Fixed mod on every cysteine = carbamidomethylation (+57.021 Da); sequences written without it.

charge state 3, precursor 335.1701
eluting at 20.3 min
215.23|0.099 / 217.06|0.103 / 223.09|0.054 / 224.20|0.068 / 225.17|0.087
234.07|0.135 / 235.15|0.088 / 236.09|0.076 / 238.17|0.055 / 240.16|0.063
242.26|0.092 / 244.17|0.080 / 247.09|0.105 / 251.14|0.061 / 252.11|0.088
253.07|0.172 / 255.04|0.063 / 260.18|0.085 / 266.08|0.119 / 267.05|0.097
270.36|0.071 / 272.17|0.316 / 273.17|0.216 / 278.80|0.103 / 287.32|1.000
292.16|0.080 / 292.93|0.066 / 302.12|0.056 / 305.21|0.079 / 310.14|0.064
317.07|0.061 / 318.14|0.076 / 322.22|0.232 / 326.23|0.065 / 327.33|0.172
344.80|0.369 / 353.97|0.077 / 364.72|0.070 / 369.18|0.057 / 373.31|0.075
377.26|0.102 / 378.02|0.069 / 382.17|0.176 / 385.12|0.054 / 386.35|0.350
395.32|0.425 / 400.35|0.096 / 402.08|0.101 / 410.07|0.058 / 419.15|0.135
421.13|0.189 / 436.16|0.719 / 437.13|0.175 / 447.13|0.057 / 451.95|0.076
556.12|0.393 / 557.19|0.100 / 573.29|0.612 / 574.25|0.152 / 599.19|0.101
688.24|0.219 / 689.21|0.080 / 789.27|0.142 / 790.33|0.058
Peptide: TLTDHNFR, 99%
Elemental formula: C43H66N14O14
Monoisotopic mass: 1002.4883 Da
Error: +0.2 ppm
Bond coverage: 5 of 7
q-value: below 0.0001
Protein match: Cyclic di-AMP receptor A (darA, P37538)
Protein's organism: Bacillus subtilis
Observed mass: 1002.488 Da
Labelled peaks: [(287.32, "y4++"), (436.16, "y3"), (573.29, "y4"), (395.32, "y6++"), (344.80, "y5++"), (322.22, "y2"), (688.24, "y5"), (437.13, "y3 iso1"), (574.25, "y4 iso1"), (789.27, "y6"), (419.15, "y3-NH3"), (215.23, "b2"), (689.21, "y5 iso1"), (790.33, "y6 iso1")]

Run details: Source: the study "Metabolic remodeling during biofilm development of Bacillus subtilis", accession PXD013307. Organism: Bacillus subtilis subsp. subtilis NCIB 3610 = ATCC 6051 = DSM 10. Experimental condition: strain: NCIB 3610; material: pellicle biofilm cells; time: 32 h. Proteins were proteolysed with trypsin. The peptide ions were fragmented by HCD. Fragment m/z values are accurate only to about 0.5.